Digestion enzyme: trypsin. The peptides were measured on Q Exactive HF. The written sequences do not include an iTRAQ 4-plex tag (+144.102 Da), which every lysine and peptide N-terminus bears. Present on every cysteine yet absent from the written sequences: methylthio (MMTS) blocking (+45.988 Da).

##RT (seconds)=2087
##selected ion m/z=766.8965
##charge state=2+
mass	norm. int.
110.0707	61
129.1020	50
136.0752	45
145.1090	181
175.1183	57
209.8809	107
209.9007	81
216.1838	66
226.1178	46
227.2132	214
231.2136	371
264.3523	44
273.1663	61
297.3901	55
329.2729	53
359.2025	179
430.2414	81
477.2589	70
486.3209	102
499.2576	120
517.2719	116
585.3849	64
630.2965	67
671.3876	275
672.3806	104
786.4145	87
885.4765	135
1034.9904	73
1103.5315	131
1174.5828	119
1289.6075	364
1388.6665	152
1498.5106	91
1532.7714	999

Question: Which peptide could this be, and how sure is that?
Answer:
* VDASMVDGAVAPTR (0.99)

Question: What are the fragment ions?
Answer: 175.12 y1, 671.39 y7, 786.41 y8, 885.48 y9, 1103.53 y11, 1174.58 y12, 1289.61 y13, 359.20 b2, 430.24 b3, 517.27 b4, 499.26 b4-18, 630.30 b5-18, 216.18 a1, 1532.77 prec, 145.11 tag ion

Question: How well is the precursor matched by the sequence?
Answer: The computed m/z is 766.8966; the error is therefore -0.1 ppm.

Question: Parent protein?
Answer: Uncharacterized protein (TRITD_2Av1G276000, A0A9R1P731, Triticum turgidum), residues 92 to 105; it is shared, with other genes numbering 5.